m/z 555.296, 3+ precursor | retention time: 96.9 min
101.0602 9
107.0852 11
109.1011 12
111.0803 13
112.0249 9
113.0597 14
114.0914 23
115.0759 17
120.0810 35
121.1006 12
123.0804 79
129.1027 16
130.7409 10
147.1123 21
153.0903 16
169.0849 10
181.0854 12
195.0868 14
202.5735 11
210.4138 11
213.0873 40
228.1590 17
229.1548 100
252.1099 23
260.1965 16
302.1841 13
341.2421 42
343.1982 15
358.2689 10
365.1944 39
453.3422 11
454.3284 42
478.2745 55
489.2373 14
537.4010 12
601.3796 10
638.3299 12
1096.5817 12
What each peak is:
m/z 147.1123: y1+
m/z 260.1965: y2+
m/z 195.0868: b2+
m/z 252.1099: b3+
m/z 365.1944: b4+
m/z 478.2745: b5+
m/z 129.1027: y1-H2O+
Plausible peptides:
  GHGLIPDPEM[+15.9949]LLDLK, 90%
PTMs: oxidation on M10
Molecular formula: C74H122N18O23S
Calculated monoisotopic mass: 1662.8651 Da
Taxon: Phaeodactylum tricornutum
Measured neutral mass: 1662.866 Da
Order not fixed by the main ion series: G1-H2, P6-D13

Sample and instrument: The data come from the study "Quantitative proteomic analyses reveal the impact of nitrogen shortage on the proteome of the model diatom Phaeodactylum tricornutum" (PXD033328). Sample organism: Phaeodactylum tricornutum. Sample conditions: strain: Pt1 CCMP2561; material: cells; time: 7 days. Proteins were proteolysed with trypsin. Instrument and fragmentation method: Q Exactive HF, HCD.